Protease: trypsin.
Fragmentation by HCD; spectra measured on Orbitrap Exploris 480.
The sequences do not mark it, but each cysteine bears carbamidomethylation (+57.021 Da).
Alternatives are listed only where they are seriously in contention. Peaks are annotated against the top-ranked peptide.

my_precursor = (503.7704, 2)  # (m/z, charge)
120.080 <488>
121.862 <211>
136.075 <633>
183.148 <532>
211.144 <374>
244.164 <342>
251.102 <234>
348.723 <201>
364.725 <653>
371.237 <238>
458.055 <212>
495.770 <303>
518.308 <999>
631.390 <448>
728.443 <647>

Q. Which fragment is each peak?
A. y3 +PVR = 371.237 | y4 +F = 518.308 | y5 +I = 631.390 | y6 +P = 728.443 | y6 2+ = 364.725 | a2 = 251.102 | internal PI-CO = 183.148 | internal PI = 211.144 | imm(F) = 120.080 | imm(Y) = 136.075

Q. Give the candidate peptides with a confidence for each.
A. YDPIFPVR
Est. probability: 99%

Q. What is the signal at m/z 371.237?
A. Ion: y3. m/z: 371.237. Corresponds to the last 3 residues (PVR), charge 1+.

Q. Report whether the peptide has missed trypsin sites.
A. None.

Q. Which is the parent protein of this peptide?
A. Cytosolic purine 5'-nucleotidase (ntfc-1, Q95X21), residues 72 to 79.